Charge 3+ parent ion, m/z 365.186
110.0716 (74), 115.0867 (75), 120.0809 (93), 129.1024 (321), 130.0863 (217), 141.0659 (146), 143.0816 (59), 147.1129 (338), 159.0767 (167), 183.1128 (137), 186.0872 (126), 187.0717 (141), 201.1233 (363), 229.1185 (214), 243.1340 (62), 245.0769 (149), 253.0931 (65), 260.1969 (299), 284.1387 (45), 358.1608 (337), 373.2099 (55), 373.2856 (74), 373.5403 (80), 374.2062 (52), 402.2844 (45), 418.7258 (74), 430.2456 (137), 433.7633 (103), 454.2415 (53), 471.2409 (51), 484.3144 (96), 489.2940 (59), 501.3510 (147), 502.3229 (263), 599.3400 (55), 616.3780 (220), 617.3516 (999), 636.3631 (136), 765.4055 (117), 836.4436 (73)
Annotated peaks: {"y1 +K": 147.11, "y3 +WR": 489.29, "y4 +F": 636.36, "y5 +E": 765.41, "y6 +A": 836.44, "y6^2": 418.73, "y7^2 +A": 454.24, "b2 +AD": 187.07, "y1-H2O": 129.10, "y1-NH3": 130.09, "a2": 159.08, "immonium F": 120.08}
Candidate peptides:
1) ADAAEFWRK (secure, 99%)
Formula: C50H72N14O14
Monoisotopic mass: 1092.5352 Da
Cleavages seen: 6 of 8
Neutral mass: 1092.536 Da
Residues the ladder does not order: A1-D2, W7-R8

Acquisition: Organism: Mus musculus. Conditions of this sample: strain: C57BL/10J; extract: SDS lysate, MED FASP LysC and trypsin digest. Peptides were generated by digestion with trypsin. Which instrument and fragmentation? Q Exactive HF and HCD.